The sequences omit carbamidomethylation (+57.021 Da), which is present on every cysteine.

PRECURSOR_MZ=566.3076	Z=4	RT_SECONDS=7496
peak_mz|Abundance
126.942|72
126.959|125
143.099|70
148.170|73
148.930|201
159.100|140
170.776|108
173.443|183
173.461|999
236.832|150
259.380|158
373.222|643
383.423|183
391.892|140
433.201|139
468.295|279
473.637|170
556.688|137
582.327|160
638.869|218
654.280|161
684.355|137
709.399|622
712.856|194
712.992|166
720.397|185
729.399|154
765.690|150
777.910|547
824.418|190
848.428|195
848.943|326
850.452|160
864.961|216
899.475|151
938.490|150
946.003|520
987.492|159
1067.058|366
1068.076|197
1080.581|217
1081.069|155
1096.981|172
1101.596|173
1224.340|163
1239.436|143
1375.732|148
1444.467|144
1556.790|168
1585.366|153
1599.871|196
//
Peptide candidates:
1) SLLHSPGDYILLSADKYEIK - 90%
Chemical formula: C104H164N24O32 | Monoisotopic mass: 2261.1943 Da | Precursor mass error: +3.1 ppm | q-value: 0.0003 | Species: Mus musculus | Precursor neutral mass: 2261.201 Da | Order not fixed by the main ion series: S1-H4, S5-G7, L11-S13, A14-Y17, E18-I19
Explained peaks: [(373.222, "z3"), (709.399, "c7"), (777.910, "z13(2+)"), (946.003, "c17(2+)"), (1067.058, "c19(2+)"), (468.295, "c4"), (638.869, "z11(2+)"), (824.418, "c8"), (720.397, "z12(2+)"), (850.452, "z7"), (582.327, "z10(2+)"), (987.492, "c9"), (938.490, "z8+H")]

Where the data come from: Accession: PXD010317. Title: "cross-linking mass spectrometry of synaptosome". Sample organism: Mus musculus. Cross-linking mass spectrometry with the MS-cleavable cross-linker DSSO was used to map protein-protein interactions and complex architecture in synaptosome and microsome fractions from mouse hippocampus and cerebellum. Each preparation was fractionated by strong cation exchange and the later, higher-charged fractions were analysed by LC-MS. Experimental condition: run type: fraction series; strain: C57BL/6; material: cerebellum; extract: synaptosome fraction; treatment: DSSO cross-linking; fraction: SCX fraction 18. The digest was prepared with trypsin. Instrument: LTQ Orbitrap Elite (fragmentation by ETD).